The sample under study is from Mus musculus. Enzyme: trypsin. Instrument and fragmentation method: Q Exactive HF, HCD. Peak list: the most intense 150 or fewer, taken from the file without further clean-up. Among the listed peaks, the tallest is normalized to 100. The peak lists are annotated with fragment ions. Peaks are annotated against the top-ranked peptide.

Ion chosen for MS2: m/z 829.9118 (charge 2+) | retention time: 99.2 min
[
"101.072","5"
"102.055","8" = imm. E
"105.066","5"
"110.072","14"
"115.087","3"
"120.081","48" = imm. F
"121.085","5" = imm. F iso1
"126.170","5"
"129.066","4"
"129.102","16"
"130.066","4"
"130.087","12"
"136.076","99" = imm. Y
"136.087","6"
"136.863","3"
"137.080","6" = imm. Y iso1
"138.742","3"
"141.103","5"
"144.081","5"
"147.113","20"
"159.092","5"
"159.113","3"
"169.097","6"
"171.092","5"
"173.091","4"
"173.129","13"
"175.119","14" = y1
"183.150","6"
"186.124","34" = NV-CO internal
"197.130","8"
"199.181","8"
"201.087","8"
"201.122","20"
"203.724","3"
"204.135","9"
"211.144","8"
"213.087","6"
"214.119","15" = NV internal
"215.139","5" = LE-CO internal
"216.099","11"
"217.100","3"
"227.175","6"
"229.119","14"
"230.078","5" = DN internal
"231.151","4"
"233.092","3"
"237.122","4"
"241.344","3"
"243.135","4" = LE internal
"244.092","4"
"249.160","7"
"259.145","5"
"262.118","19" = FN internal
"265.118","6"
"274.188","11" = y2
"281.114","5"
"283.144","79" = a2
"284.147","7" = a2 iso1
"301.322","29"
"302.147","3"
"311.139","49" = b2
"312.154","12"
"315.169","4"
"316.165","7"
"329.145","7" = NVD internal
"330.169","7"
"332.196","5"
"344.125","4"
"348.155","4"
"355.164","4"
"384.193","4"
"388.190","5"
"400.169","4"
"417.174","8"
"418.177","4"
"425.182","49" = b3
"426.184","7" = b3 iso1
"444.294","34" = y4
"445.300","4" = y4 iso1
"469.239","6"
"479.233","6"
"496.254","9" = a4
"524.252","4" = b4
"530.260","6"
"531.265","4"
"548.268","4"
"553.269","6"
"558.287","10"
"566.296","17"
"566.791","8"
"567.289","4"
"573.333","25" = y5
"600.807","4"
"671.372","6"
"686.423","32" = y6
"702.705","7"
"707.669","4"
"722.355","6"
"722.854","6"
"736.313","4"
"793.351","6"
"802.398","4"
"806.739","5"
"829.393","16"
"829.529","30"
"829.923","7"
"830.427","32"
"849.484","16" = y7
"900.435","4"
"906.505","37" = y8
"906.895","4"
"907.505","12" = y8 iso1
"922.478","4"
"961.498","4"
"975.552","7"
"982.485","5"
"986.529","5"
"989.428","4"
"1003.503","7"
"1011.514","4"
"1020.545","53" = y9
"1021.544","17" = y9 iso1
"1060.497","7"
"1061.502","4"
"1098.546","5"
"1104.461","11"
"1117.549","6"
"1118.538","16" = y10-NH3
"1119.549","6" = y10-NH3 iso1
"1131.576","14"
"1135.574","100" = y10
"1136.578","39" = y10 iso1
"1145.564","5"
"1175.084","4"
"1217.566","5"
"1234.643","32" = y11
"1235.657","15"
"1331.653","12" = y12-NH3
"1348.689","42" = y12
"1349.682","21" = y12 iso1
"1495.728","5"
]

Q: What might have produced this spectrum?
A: YFNVDNGYLEGLVR
Reliability: 0.99

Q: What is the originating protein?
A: V-type proton ATPase subunit d 1 (Atp6v0d1, P51863), residues 8 to 21.

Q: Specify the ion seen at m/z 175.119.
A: m/z 175.119 is y1: the last residue (R), charge 1+.

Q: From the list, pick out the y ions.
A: y1, y2, y4, y5, y6, y7, y8, y9, y10, y11 and y12.

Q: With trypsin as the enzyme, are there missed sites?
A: Count: 0.